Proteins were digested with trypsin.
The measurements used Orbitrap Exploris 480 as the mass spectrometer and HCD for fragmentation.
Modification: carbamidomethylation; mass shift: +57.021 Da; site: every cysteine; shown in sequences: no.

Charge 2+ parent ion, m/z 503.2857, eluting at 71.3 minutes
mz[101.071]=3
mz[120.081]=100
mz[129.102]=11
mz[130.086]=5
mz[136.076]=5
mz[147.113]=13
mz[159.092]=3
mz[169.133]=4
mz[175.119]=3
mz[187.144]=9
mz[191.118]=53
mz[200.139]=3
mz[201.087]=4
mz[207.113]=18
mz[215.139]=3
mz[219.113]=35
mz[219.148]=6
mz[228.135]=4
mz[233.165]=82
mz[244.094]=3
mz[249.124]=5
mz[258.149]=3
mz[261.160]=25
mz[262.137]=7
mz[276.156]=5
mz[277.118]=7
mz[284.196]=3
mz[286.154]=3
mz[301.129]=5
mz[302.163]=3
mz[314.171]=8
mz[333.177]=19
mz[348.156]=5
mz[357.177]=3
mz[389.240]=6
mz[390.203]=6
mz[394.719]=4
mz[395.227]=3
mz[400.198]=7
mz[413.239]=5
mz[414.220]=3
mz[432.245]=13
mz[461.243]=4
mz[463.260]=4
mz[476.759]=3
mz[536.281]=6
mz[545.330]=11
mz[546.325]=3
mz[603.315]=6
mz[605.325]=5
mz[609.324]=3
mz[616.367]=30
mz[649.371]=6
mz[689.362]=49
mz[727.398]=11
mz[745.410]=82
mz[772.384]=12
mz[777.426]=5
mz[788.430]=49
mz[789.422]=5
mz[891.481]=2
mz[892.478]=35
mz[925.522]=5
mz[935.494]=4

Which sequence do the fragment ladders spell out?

Converting the precursor at m/z 503.2857 (2+) to neutral mass gives 1004.557 Da.

y ladder, read from the C-terminal end, beginning with water plus a proton (19.018):
y1 147.113: +128.095 = K
y2 262.137: +115.024 = D
y3 333.177: +71.040 = A
y4 432.245: +99.068 = V
y5 545.330: +113.085 = L/I
y6 616.367: +71.037 = A
y7 745.410: +129.043 = E
y8 892.478: +147.068 = F
Whole peptide (MH+) minus the last y ion: 113.09 = L/I

We read the b series from the N-terminus, starting from a proton (1.007):
b2 261.160: +260.153 = a gap that fits F + L/I (order open)
b3 390.203: +129.043 = E
b4 461.243: +71.040 = A

Match: LFEALVADK, calculated mass 1004.554 Da. The ladders do not distinguish L from I.

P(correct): 99%
Marked peaks: y_1 +K at 147.113 | y_2 +D at 262.137 | y_3 +A at 333.177 | y_4 +V at 432.245 | y_5 +L at 545.330 | y_6 +A at 616.367 | y_7 +E at 745.410 | y_8 +F at 892.478 | b_2 +LF at 261.160 | b_3 +E at 390.203 | b_4 +A at 461.243 | y_1-H2O at 129.102 | y_1-NH3 at 130.086 | y_7-H2O at 727.398 | a_2 at 233.165 | internal EA at 201.087 | internal FE-CO at 249.124 | internal FE at 277.118 | internal ALV at 284.196 | internal EAL at 314.171 | internal FEA at 348.156 | internal EALV at 413.239 | immonium F at 120.081